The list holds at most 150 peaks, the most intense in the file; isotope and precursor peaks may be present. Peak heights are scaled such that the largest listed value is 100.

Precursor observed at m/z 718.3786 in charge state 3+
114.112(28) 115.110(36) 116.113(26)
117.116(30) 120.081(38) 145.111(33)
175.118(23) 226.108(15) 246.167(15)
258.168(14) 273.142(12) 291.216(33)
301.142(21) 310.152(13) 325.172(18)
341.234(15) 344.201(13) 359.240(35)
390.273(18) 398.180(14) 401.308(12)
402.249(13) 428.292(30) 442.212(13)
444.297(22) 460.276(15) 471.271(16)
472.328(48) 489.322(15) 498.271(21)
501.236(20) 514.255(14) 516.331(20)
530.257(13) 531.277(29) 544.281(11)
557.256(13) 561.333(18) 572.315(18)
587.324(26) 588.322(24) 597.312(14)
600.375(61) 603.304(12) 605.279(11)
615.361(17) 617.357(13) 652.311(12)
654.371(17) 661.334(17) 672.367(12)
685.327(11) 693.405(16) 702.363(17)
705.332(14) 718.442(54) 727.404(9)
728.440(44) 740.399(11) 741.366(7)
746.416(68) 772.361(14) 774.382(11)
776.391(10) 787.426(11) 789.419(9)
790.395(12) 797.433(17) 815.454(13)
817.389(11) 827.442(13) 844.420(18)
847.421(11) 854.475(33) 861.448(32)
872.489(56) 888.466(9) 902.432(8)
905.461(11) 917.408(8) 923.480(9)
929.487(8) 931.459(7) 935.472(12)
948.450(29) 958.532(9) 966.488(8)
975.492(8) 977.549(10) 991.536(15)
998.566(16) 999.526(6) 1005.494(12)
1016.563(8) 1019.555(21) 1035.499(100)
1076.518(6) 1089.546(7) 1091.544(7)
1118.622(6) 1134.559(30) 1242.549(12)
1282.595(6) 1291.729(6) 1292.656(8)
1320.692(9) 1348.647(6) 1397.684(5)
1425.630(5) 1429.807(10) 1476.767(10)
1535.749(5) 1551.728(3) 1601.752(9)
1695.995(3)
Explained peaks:
m/z 175.118: y1
m/z 561.333: y5
m/z 746.416: y7
m/z 861.448: y8
m/z 1035.499: y10
m/z 1134.559: y11
m/z 359.240: b2
m/z 472.328: b3
m/z 600.375: b4
m/z 728.440: b5
m/z 872.489: b7
m/z 1019.555: b8
m/z 1118.622: b9
m/z 672.367: y6-NH3
m/z 844.420: y8-NH3
m/z 931.459: y9-NH3
m/z 661.334: y13-NH3^2+
m/z 1535.749: y15-H2O
m/z 341.234: b2-H2O
m/z 854.475: b7-H2O
m/z 120.081: immonium F
m/z 145.111: whole tag
m/z 114.112: reporter ion
m/z 115.110: reporter ion
m/z 116.113: reporter ion
m/z 117.116: reporter ion
Top hit: [+144.1021]-LTIQQSGFVSSDGQTLTAR, probability 0.99
Theoretical neutral mass: 2152.1246 Da | Error: -4.9 ppm | Backbone bonds with an ion: 11 of 18 | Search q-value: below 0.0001 | Source protein: Membrane protein insertase YidC (yidC, B7J3D3) | Organism: Acidithiobacillus ferrooxidans | Measured neutral mass: 2152.114 Da | Residues the ladder does not order: L1-T2, S6-G7, G13-Q14, T15-A18

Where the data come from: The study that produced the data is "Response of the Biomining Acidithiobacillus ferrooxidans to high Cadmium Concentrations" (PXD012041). Source species: Acidithiobacillus ferrooxidans ATCC 53993. Recorded for this sample: strain: ATCC 53993; material: cells; itraq mix: control (114), adapted to 100 mM CdSO4 (115), 60 min shock in 75 mM CdSO4 (116). Proteins were digested with trypsin. Measurements were performed with TripleTOF 5600 as the instrument.